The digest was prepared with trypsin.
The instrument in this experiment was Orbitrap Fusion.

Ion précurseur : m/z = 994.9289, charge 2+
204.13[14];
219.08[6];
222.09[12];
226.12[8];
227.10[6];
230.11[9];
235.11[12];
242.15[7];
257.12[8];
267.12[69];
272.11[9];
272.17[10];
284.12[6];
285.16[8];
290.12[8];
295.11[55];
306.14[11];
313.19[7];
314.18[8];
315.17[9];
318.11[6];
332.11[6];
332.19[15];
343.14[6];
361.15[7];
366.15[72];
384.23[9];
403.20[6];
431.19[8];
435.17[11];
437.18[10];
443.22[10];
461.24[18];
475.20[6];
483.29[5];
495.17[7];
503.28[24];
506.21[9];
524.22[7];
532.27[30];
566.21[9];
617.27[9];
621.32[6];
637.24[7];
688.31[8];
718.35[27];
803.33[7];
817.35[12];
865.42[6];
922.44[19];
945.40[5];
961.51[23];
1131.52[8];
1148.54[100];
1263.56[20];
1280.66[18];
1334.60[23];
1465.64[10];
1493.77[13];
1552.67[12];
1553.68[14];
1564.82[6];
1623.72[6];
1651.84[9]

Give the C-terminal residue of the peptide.
Lysine (K).

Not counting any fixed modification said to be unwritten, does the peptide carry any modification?
No.

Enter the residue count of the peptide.
18 residues.

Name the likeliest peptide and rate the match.
MYAASMADPEGFWAEQGK (confidence 99%)

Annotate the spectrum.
[(204.13, "y2"), (219.08, "internal-SM"), (227.10, "internal-PE"), (230.11, "internal-AAS"), (235.11, "internal-YA"), (267.12, "a2"), (272.11, "internal-ASM-H2O"), (284.12, "internal-ADP"), (290.12, "internal-ASM"), (295.11, "b2"), (306.14, "internal-YAA"), (314.18, "y3-H2O"), (315.17, "y3-NH3"), (318.11, "internal-MAD"), (332.19, "y3"), (361.15, "internal-AASM"), (366.15, "b3"), (431.19, "internal-PEGF"), (437.18, "b4"), (443.22, "y4-H2O"), (461.24, "y4"), (506.21, "b5-H2O"), (524.22, "b5"), (532.27, "y5"), (617.27, "internal-PEGFW"), (637.24, "b6-H2O"), (688.31, "internal-PEGFWA"), (718.35, "y6"), (865.42, "y7"), (922.44, "y8"), (1131.52, "y10-NH3"), (1148.54, "y10"), (1263.56, "y11"), (1334.60, "y12"), (1465.64, "y13"), (1552.67, "y14"), (1553.68, "y14 isotope"), (1623.72, "y15")]
Further peaks fit a co-eluting peptide: AVAAAVLGDGNAVEFVPTTGK, charge 2, m/z 994.03; its peaks: b3 242.15, b4 313.19, b5 384.23, b6 483.29, y5 503.28